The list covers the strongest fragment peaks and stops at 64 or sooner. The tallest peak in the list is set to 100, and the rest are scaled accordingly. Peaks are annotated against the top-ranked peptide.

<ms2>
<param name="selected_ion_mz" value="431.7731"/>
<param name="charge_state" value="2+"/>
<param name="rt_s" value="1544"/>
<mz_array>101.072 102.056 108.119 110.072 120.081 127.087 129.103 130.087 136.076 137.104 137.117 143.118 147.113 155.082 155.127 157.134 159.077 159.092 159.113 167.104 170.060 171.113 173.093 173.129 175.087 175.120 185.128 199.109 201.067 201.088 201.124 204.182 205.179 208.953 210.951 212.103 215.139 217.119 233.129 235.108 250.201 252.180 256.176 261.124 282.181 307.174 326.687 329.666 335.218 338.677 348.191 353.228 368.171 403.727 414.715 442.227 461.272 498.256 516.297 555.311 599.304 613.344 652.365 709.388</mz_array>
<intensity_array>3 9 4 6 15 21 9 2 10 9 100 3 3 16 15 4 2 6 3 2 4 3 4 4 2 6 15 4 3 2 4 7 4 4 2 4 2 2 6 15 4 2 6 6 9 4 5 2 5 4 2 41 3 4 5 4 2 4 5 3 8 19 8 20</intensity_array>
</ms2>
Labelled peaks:
y1 +K[Label:13C(6)15N(2)]: 155.127
y2 +T: 256.176
y3 +P: 353.228
y4 +Y: 516.297
y5 +P: 613.344
y5++: 307.174
b2 +K[Label:13C(6)15N(2)]I: 250.201
y1-H2O: 137.117
y3-H2O: 335.218
immonium Y: 136.076
Best candidate: K[Label:13C(6)15N(2)]IPYPTK[Label:13C(6)15N(2)]
Chance of being right: 0.99
Molecular formula: C29[13C]12H67N5[15N]4O10
Monoisotopic mass: 861.5295 Da
Cleavages seen: 5 of 6
Protein: Very-long-chain enoyl-CoA reductase (TECR, Q9NZ01)
Position in protein: 227-233
Precursor neutral mass: 861.532 Da
Order not shown by the fragments: K1-I2

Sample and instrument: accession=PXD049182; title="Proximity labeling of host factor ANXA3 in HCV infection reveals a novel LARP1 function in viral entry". The study looks for host proteins near annexin A3 (ANXA3) in hepatitis C virus-infected hepatoma cells, using BioID2 proximity labeling with SILAC quantification. ANXA3-BioID2 or BioID2-only cells, HCV-infected or uninfected, were biotin-labeled. Proteins were subjected to digestion with trypsin. The measurements used Q Exactive as the mass spectrometer and HCD for fragmentation.